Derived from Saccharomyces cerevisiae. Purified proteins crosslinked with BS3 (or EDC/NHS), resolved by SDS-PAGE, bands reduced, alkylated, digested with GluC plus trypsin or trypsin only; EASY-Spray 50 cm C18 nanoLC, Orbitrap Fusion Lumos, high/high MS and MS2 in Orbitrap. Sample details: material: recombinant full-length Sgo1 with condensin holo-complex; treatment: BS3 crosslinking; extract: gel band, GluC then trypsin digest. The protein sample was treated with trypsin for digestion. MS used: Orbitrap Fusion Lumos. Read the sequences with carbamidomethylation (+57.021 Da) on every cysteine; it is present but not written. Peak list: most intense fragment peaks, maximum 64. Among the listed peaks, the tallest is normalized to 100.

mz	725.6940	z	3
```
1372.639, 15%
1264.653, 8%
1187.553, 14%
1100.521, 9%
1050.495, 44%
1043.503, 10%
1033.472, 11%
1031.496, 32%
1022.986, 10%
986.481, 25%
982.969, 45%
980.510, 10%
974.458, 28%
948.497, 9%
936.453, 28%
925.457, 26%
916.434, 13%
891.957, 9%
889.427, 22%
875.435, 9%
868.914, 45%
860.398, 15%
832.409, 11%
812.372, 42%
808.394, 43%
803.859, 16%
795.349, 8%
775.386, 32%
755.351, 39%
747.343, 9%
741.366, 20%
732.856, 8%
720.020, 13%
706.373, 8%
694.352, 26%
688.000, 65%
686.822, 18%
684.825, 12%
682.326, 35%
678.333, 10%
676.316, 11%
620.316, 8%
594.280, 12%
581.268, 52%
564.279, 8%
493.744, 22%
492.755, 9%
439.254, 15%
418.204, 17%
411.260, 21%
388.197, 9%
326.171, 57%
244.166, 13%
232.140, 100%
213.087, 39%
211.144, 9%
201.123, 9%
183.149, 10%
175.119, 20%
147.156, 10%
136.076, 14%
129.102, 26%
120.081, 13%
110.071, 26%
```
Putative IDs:
  LPDILNHGQHNQNLYADGR (confidence 0.99)
Modified residues: none | Chemical formula: C93H143N31O30 | Calculated monoisotopic mass: 2174.0617 Da | Cleavages seen: 16 of 18 | Protein: Heme-responsive zinc finger transcription factor HAP1 (HAP1, P0CE41) | Location: 915-933 | Residues the ladder does not order: G8-Q9, A16-D17
Explained peaks:
```
1372.639, 15% [y12]
1264.653, 8% [n/a]
1187.553, 14% [y10]
1100.521, 9% [n/a]
1050.495, 44% [y9]
1043.503, 10% [n/a]
1033.472, 11% [y9-NH3]
1031.496, 32% [y18²⁺]
1022.986, 10% [y18-NH3²⁺]
986.481, 25% [n/a]
982.969, 45% [y17²⁺]
980.510, 10% [n/a]
974.458, 28% [y17-NH3²⁺]
948.497, 9% [n/a]
936.453, 28% [y8]
925.457, 26% [y16²⁺]
916.434, 13% [n/a]
891.957, 9% [n/a]
889.427, 22% [n/a]
875.435, 9% [n/a]
868.914, 45% [y15²⁺]
860.398, 15% [y15-NH3²⁺]
832.409, 11% [n/a]
812.372, 42% [y14²⁺]
808.394, 43% [y7]
803.859, 16% [y14-NH3²⁺]
795.349, 8% [n/a]
775.386, 32% [n/a]
755.351, 39% [y13²⁺]
747.343, 9% [n/a]
741.366, 20% [b13²⁺]
732.856, 8% [b13-NH3²⁺]
720.020, 13% [parent-NH3³⁺]
706.373, 8% [n/a]
694.352, 26% [y6]
688.000, 65% [y18³⁺]
686.822, 18% [y12²⁺]
684.825, 12% [n/a]
682.326, 35% [n/a]
678.333, 10% [n/a]
676.316, 11% [n/a]
620.316, 8% [b11²⁺]
594.280, 12% [y10²⁺]
581.268, 52% [y5]
564.279, 8% [n/a]
493.744, 22% [n/a]
492.755, 9% [n/a]
439.254, 15% [b4]
418.204, 17% [y4]
411.260, 21% [a4]
388.197, 9% [n/a]
326.171, 57% [b3]
244.166, 13% [n/a]
232.140, 100% [y2]
213.087, 39% [PD internal]
211.144, 9% [b2]
201.123, 9% [n/a]
183.149, 10% [a2]
175.119, 20% [y1]
147.156, 10% [n/a]
136.076, 14% [Imm-Y]
129.102, 26% [n/a]
120.081, 13% [n/a]
110.071, 26% [Imm-H]
```